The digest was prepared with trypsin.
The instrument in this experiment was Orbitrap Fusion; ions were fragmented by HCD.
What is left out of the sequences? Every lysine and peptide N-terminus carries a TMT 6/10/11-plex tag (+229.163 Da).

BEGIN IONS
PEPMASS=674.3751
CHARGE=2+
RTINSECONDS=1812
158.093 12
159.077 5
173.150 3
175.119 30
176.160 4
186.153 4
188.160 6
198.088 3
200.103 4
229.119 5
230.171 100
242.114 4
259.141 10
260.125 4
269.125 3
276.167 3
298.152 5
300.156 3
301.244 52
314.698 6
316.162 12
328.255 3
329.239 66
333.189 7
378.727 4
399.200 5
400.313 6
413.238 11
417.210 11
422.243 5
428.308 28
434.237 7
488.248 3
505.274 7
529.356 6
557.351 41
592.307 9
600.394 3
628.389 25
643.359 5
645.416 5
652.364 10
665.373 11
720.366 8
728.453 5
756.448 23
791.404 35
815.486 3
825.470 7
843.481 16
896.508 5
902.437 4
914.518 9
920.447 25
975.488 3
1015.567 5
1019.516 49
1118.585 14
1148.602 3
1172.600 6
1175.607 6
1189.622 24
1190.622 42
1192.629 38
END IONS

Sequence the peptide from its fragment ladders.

For precursor m/z 674.3751 and charge 2+: neutral mass 1346.736 Da.

The y series is read from the C-terminus and starts from water plus a proton (19.018):
y1 175.119: +156.101 = R
y2 276.167: +101.048 = T
y3 333.189: +57.022 = G
y4 434.237: +101.048 = T
y5 505.274: +71.037 = A
y6 592.307: +87.033 = S
y7 720.366: +128.059 = Q
y8 791.404: +71.038 = A
y9 920.447: +129.043 = E
y10 1019.516: +99.069 = V
Step from the final y ion to the whole peptide (MH+): 328.23 = V with the terminal +229.16

b fragments, read from the N-terminus, starting with one proton (1.007):
b1 329.239: +328.232 = V with the terminal +229.16
b2 428.308: +99.069 = V
b3 557.351: +129.043 = E
b4 628.389: +71.038 = A
b5 756.448: +128.059 = Q
b6 843.481: +87.033 = S
b7 914.518: +71.037 = A
b8 1015.567: +101.049 = T
Step from the final b ion to the whole peptide (MH+ - H2O): 314.17 = a gap, left open

The peptide that matches is VVEAQSATGTR, with a calculated mass of 1346.736 Da.

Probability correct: 99%
Annotation: 158.09 [y(1)-NH3], 159.08 [internal-SA], 175.12 [y(1)], 200.10 [internal-AQ], 229.12 [internal-VE], 230.17 [tag ion], 242.11 [internal-SAT-H2O], 259.14 [y(2)-NH3], 260.13 [internal-SAT], 276.17 [y(2)], 300.16 [internal-VEA], 301.24 [a(1)], 316.16 [y(3)-NH3], 329.24 [b(1)], 333.19 [y(3)], 400.31 [a(2)], 417.21 [y(4)-NH3], 428.31 [b(2)], 434.24 [y(4)], 488.25 [y(5)-NH3], 505.27 [y(5)], 529.36 [a(3)], 557.35 [b(3)], 592.31 [y(6)], 600.39 [a(4)], 628.39 [b(4)], 665.37 [parent-H2O²⁺], 720.37 [y(7)], 728.45 [a(5)], 756.45 [b(5)], 791.40 [y(8)], 815.49 [a(6)], 825.47 [b(6)-H2O], 843.48 [b(6)], 896.51 [b(7)-H2O], 902.44 [y(9)-H2O], 914.52 [b(7)], 920.45 [y(9)], 1015.57 [b(8)], 1019.52 [y(10)]